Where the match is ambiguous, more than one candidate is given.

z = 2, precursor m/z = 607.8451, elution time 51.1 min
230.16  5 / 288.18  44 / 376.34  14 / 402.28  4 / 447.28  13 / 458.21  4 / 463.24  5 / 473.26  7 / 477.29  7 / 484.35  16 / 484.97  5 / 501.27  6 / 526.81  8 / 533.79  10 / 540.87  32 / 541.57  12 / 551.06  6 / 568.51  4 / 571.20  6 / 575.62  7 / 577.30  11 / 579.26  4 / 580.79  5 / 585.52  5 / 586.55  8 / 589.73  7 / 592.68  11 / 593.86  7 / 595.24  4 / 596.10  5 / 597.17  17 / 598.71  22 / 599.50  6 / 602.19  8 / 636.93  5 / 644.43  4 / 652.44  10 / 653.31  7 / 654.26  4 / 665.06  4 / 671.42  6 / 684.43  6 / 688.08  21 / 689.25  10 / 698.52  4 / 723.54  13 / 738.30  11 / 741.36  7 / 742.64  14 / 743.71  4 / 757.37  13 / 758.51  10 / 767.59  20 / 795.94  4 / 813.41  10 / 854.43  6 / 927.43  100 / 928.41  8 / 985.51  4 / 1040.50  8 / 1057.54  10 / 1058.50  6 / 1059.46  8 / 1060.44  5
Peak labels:
288.18  y2
402.28  y3
644.43  y5
757.37  y6
458.21  b1
571.20  b2
684.43  b3
813.41  b4
927.43  b5
1040.50  b6
598.71  prec-H2O^2+
928.41  b5 13C
Candidate peptides:
1. [TMT6plex]-C[Nethylmaleimide]LLENIR: very likely
Calculated mass: 1213.6692 Da
Error: +5.3 ppm
Cleavages seen: 6 of 6
Protein: Up-regulator of cell proliferation (Urgcp, Q5NCI0)
Residues: 900-906
Protein's organism: Mus musculus
Observed mass: 1213.676 Da
Order not shown by the fragments: none

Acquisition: Species sampled: Mus musculus. The enzyme used for digestion was trypsin. Acquisition details: instrument LTQ Orbitrap Velos, fragmentation CID. Low-resolution MS/MS; allow 0.5 m/z on fragment masses.